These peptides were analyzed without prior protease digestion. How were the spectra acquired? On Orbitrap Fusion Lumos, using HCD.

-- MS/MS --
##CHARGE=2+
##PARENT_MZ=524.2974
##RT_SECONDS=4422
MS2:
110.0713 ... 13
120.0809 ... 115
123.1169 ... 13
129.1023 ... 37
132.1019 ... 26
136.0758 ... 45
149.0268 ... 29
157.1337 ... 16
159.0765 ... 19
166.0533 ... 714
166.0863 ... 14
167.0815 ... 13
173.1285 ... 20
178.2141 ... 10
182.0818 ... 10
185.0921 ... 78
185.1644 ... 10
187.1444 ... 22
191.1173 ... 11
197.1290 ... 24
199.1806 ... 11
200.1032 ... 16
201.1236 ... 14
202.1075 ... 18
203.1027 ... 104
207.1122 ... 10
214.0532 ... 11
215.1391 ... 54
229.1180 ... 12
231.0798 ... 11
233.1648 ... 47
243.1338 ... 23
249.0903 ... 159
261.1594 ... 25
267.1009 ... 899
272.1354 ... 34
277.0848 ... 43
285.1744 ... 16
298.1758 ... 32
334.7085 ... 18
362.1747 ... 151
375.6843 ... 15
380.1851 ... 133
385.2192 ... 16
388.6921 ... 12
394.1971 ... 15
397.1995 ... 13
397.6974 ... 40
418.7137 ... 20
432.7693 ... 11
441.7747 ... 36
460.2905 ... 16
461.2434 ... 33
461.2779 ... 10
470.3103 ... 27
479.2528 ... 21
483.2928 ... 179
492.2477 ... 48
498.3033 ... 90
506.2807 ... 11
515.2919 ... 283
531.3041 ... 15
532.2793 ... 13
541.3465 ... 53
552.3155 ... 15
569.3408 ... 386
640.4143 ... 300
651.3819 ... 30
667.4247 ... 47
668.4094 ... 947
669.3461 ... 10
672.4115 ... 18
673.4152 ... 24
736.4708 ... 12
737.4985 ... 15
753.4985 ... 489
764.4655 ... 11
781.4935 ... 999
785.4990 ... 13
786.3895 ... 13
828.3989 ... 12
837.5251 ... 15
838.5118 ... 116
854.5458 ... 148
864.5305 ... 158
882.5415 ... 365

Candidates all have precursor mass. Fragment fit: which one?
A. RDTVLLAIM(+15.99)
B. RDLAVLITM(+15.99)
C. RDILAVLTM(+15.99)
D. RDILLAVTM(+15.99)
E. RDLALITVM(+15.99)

Candidate C: RDILAVLTM(+15.99). Looking at matched b and y ions, we get 4 for A, 10 for B, 14 for C, 8 for D and 8 for E.

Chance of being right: 99%
Fragment annotation: [(166.0533, "y1"), (267.1009, "y2"), (380.1851, "y3"), (479.2528, "y4"), (272.1354, "b2"), (385.2192, "b3"), (498.3033, "b4"), (569.3408, "b5"), (285.1744, "b5++"), (668.4094, "b6"), (334.7085, "b6++"), (781.4935, "b7"), (882.5415, "b8"), (441.7747, "b8++"), (203.1027, "y2-CH4SO"), (249.0903, "y2-H2O"), (362.1747, "y3-H2O"), (461.2434, "y4-H2O"), (532.2793, "y5-H2O"), (552.3155, "b5-NH3"), (651.3819, "b6-NH3"), (764.4655, "b7-NH3"), (864.5305, "b8-H2O"), (432.7693, "b8-H2O++"), (470.3103, "a4"), (541.3465, "a5"), (640.4143, "a6"), (753.4985, "a7"), (854.5458, "a8"), (515.2919, "prec-H2O++"), (187.1444, "int. LT-CO"), (197.1290, "int. LT-H2O"), (201.1236, "int. DI-CO"), (215.1391, "int. LT"), (229.1180, "int. DI")]